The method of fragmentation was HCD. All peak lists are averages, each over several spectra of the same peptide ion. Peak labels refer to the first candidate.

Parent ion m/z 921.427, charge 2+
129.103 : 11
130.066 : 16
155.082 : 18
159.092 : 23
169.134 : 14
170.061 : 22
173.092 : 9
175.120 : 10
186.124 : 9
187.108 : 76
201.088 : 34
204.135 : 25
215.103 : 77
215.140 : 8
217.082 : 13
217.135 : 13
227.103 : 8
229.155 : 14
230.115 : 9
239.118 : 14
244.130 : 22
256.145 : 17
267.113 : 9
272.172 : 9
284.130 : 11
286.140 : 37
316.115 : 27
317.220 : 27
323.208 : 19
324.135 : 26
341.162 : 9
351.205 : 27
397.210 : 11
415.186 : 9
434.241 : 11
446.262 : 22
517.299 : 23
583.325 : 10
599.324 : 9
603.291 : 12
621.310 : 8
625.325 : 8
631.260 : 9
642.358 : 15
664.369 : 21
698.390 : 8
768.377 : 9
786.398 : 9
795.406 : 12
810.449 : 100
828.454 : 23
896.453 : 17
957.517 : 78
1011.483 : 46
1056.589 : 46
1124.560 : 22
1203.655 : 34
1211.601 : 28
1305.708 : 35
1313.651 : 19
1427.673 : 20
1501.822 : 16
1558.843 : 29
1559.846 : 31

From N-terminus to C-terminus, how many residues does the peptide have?
A total of 17 residues.

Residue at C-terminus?
K (lysine).

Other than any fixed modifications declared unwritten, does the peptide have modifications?
None to report.

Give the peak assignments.
204.14 = y2 +GK; 317.22 = y3 +L; 446.26 = y4 +E; 517.30 = y5 +A; 664.37 = y6 +F; 795.41 = y7 +M; 896.45 = y8 +T; 1011.48 = y9 +D; 1124.56 = y10 +I; 1211.60 = y11 +S; 1427.67 = y13 +DT; 215.10 = b2 +DV; 286.14 = b3 +A; 415.19 = b4 +E; 631.26 = b6 +DT; 129.10 = y1-H2O; 186.12 = y2-H2O; 187.11 = a2; 316.12 = int AED

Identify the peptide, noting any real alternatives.
1. DVAEDTSIDTMFAELGK (0.99)

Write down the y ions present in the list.
y2, y3, y4, y5, y6, y7, y8, y9, y10, y11 and y13.

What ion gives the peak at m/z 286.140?
m/z 286.140 is due to b3, that is, the first 3 residues (DVA), charge 1+.